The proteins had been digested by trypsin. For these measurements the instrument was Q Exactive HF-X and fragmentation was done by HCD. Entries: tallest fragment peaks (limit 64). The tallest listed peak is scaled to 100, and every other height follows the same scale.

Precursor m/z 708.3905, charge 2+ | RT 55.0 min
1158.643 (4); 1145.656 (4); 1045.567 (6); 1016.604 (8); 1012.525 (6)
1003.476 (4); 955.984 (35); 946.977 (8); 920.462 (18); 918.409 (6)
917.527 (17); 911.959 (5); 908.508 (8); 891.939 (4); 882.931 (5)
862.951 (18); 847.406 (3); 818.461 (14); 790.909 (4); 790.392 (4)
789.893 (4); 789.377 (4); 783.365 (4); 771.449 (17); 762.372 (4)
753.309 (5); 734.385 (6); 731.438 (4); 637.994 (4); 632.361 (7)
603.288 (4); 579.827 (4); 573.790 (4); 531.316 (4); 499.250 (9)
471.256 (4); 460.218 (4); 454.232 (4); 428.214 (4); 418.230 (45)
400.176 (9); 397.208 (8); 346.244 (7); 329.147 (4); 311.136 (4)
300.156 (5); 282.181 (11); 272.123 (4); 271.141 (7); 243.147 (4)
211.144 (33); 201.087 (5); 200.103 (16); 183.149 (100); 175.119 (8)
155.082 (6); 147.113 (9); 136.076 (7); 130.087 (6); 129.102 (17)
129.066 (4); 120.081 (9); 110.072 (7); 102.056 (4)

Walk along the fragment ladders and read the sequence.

A neutral mass of 1414.766 Da follows from the precursor at m/z 708.3905 with charge 2+.

y series, reading in from the C-terminus, initial value water plus a proton (19.018):
y1 147.113: +128.095 = K
y(n) 418.230: +271.117 = a gap that could be D + R
y(n) 531.316: +113.086 = L/I
y(n) 632.361: +101.045 = T
y(n) 731.438: +99.077 = V
y(n) 818.461: +87.023 = S
y(n) 917.527: +99.066 = V
y(n) 1016.604: +99.077 = V
y(n) 1145.656: +129.052 = E
Whole peptide (MH+) minus the last y ion: 270.12 = residues left unassigned

b series read N-terminus first; origin at a proton (1.007):
b(n) 129.066: +128.059 = a gap that could be Q, or A + G
b(n) 200.103: +71.037 = A
b(n) 271.141: +71.038 = A
b(n) 499.250: +228.109 = a gap that could be D + L/I, or E + V, or M + P

Sequence with mass gaps: [128.059 Da]AAEVVSVTL[271.117 Da]K. I and L are not distinguished.

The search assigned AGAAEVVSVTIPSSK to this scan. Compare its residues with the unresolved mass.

128.059 Da is AG, whose residues add up to 128.059.
271.117 Da is PSS, whose residues add up to 271.117.
Its calculated mass is 1414.767 Da, and the precursor gives 1414.766.

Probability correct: 99%
Assigned peaks:
102.056,imm(E)
129.066,b2
129.102,y1-H2O
130.087,y1-NH3
147.113,y1
200.103,b3
243.147,a4
271.141,b4
272.123,int. AAE
300.156,int. AEV
329.147,int. GAAE
418.230,y4
471.256,a6
499.250,b6
531.316,y5
632.361,y6
731.438,y7
818.461,y8
917.527,y9
1016.604,y10
1145.656,y11